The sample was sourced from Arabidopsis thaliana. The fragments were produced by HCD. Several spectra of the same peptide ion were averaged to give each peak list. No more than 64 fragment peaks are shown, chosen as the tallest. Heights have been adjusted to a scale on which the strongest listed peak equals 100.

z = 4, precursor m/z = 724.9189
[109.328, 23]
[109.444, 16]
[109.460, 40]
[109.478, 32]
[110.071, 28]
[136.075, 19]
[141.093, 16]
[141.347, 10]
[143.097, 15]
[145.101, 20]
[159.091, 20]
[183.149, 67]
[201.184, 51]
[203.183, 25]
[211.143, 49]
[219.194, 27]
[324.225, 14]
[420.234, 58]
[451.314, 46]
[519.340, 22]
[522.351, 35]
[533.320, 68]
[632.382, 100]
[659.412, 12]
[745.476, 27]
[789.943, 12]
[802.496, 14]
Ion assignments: immonium H = 110.071, int. LP-28 = 183.149, int. LP = 211.143, int. LLP = 324.225, b1 = 420.234, y1 = 451.314, y2 = 522.351, b2 = 533.320, b3 = 632.382, y3 = 659.412, b4 = 745.476, b5 = 802.496
ID: [+304.2054]-DLVLGC[+57.0215]GALLPLLNQLNEHAK[+304.2054] (good)
Mods: an iTRAQ 8-plex tag on the N-terminus, carbamidomethylation on C6 and an iTRAQ 8-plex tag on K21
Monoisotopic mass: 2895.6466 Da
Bonds covered: 8 of 20
Source protein: Importin subunit alpha-1 (IMPA1, Q96321)
Protein's organism: Arabidopsis thaliana
Order taken from the database: C6-E18